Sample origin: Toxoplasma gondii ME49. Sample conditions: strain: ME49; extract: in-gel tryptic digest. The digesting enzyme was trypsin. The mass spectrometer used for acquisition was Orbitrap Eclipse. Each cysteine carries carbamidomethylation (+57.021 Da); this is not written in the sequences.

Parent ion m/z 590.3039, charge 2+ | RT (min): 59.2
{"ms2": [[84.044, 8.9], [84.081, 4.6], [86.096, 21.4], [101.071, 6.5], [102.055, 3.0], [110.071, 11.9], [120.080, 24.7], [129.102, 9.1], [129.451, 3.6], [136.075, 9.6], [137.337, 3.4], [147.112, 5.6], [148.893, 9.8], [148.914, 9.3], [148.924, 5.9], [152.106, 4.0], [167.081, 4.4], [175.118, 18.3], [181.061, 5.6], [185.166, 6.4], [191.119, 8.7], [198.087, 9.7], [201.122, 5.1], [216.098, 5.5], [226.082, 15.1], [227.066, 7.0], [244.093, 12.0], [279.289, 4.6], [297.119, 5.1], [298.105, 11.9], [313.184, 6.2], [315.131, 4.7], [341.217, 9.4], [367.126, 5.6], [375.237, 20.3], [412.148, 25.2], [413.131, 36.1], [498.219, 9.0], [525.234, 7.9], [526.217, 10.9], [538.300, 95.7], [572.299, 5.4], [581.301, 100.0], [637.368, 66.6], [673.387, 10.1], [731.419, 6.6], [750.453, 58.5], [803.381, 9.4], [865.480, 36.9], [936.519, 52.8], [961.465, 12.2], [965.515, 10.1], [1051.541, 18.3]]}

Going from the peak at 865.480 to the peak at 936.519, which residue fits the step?
The distance between the peaks is 71.039, which fits the residue mass of alanine (A), 71.037.

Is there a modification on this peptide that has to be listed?
No, none to report.

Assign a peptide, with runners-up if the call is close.
QDADLVYSLR
Match probability: 0.99

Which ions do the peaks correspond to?
175.118 [y1 +R], 375.237 [y3 +SL], 538.300 [y4 +Y], 637.368 [y5 +V], 750.453 [y6 +L], 865.480 [y7 +D], 936.519 [y8 +A], 1051.541 [y9 +D], 244.093 [b2 +QD], 315.131 [b3 +A], 226.082 [b2-H2O], 227.066 [b2-NH3], 297.119 [b3-H2O], 298.105 [b3-NH3], 412.148 [b4-H2O], 413.131 [b4-NH3], 525.234 [b5-H2O], 526.217 [b5-NH3], 101.071 [a1], 216.098 [a2], 581.301 [prec-H2O^2+], 201.122 [internal SL], 84.044 [immonium Q-NH3], 86.096 [immonium L/I], 136.075 [immonium Y]

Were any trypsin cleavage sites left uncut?
No, none.

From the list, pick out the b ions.
b2 and b3.

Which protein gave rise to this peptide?
Peptidase M16 inactive domain-containing protein (TGME49_227948, S8G6E0), residues 1286 to 1295.